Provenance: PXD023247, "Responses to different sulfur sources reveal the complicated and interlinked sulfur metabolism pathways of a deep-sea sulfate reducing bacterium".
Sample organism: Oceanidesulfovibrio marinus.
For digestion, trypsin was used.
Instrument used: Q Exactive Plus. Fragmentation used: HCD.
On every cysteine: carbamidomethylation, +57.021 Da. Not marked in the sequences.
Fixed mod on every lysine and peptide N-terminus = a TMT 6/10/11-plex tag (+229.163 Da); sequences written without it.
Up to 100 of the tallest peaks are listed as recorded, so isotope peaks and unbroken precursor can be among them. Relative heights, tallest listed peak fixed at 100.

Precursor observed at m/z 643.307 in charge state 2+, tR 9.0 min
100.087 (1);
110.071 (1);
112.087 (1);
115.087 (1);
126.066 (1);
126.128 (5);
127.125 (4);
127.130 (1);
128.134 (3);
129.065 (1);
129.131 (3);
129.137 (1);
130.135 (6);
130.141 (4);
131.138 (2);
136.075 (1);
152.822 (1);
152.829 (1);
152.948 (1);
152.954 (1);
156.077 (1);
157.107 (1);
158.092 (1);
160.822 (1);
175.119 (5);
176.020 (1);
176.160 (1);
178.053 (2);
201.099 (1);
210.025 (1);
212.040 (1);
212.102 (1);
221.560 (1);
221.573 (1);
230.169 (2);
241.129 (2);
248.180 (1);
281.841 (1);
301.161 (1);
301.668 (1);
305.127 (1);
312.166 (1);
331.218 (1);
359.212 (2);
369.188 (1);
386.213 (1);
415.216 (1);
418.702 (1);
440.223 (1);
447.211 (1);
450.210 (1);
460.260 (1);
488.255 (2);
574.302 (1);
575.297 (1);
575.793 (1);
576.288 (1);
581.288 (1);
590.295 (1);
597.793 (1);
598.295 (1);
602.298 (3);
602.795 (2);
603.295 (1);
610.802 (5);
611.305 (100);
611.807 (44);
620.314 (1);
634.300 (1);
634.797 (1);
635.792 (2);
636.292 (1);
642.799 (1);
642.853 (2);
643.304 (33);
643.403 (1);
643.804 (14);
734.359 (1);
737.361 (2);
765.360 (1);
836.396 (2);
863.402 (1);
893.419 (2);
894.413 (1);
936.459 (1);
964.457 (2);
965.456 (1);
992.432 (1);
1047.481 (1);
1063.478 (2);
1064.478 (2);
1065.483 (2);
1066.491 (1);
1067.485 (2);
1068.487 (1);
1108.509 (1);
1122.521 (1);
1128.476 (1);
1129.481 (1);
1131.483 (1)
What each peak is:
y1	175.119
y4	450.210
b1	359.212
b2	488.255
b3	602.298
b4	765.360
b5	836.396
b6	893.419
b7	964.457
y1-H2O	157.107
y1-NH3	158.092
y2-NH3	305.127
y4-CH4SO	386.213
y6-CH4SO	620.314
y7-CH4SO	734.359
y8-CH4SO	863.402
a1	331.218
a2	460.260
a3	574.302
a4	737.361
a7	936.459
p-CH4SO²⁺	611.305
p-H2O²⁺	634.300
p²⁺	643.304
immonium R-NH3	112.087
immonium Y	136.075
cleaved tag	230.169
reporter	126.128
reporter	127.125
reporter	127.130
reporter	128.134
reporter	129.131
reporter	129.137
reporter	130.135
reporter	130.141
reporter	131.138
p-CH4SO²⁺+i	611.807
p-H2O²⁺+i	634.797
p²⁺+i	643.804
b7+i	965.456
Rank 1: EENYAGAM(+15.99)R
P(correct): 0.90
Backbone bonds with an ion: 8 of 8
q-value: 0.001
Stretches of unproven order: none